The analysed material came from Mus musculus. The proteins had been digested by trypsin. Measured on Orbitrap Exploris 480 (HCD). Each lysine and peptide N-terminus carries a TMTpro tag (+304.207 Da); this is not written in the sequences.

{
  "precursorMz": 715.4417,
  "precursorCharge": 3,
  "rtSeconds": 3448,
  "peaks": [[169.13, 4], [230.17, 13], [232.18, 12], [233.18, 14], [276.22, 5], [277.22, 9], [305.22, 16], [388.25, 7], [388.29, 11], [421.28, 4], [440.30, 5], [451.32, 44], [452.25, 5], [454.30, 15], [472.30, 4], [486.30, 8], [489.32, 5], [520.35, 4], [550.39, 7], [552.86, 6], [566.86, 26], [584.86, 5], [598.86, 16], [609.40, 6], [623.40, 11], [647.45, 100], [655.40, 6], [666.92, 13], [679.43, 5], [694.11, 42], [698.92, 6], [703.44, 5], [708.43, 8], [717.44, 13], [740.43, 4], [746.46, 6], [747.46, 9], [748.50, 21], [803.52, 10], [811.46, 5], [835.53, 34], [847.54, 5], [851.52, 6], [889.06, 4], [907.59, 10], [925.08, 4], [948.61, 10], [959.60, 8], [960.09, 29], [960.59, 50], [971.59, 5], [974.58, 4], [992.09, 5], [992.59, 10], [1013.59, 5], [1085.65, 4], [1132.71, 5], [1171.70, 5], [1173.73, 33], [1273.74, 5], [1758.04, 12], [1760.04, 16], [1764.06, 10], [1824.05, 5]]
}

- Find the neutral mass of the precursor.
  Applying (m/z − 1.00728) × 3 yields 2143.303 Da.

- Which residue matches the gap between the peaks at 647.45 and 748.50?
  Spacing 101.05 -> threonine (T), residue mass 101.05.

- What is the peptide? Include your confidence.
  M[+15.9949]SKPGAISTPVK
ID confidence: confident, 99%

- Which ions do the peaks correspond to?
  305.22 (cleaved tag), 451.32 (y1), 452.25 (b1), 486.30 (b3++), 550.39 (y2), 598.86 (b6++), 647.45 (y3), 655.40 (b7++), 694.11 (parent-CH4SO+++), 698.92 (b8++), 740.43 (b9-H2O++), 748.50 (y4), 803.52 (y10++), 835.53 (y5), 907.59 (b3-CH4SO), 948.61 (y6), 971.59 (b3), 1132.71 (b6-CH4SO), 1173.73 (y9)